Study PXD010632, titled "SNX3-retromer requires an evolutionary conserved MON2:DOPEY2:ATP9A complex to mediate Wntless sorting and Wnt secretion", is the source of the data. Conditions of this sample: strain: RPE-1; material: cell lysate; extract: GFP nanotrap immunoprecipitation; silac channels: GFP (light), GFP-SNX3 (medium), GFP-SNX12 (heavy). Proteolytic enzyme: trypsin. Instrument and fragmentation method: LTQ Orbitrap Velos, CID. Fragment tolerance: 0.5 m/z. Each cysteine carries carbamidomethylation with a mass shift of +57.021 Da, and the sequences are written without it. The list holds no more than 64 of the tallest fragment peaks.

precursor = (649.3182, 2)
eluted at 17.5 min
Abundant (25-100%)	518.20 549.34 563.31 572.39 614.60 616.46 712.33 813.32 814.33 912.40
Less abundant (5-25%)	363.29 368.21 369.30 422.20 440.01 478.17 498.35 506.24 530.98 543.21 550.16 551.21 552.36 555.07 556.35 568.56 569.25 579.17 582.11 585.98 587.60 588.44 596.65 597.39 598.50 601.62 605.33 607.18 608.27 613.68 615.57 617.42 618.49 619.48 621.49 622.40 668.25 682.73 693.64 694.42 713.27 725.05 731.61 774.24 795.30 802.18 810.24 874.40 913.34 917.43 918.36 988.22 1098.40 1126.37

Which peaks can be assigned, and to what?
ion	m/z
y3	363.29
y4	478.17
y5	549.34
y5 iso1	550.16
b6-17	569.25
y6	712.33
y6 iso1	713.27
y7-18	795.30
y7	813.32
y7 iso1	814.33
y8	912.40
y8 iso1	913.34
b9-18	917.43
y10	1098.40
b11-17	1126.37

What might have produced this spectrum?
QAGEVTYADAHK[Label:13C(6)15N(2)], probability 99%

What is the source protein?
Serine/arginine-rich splicing factor 4 (SRSF4, Q08170), residues 126 to 137; number of other genes with the same peptide: 1.

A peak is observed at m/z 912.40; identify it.
m/z 912.40 is assigned as y8, that is, the last 8 residues (VTYADAHK), charge 1+.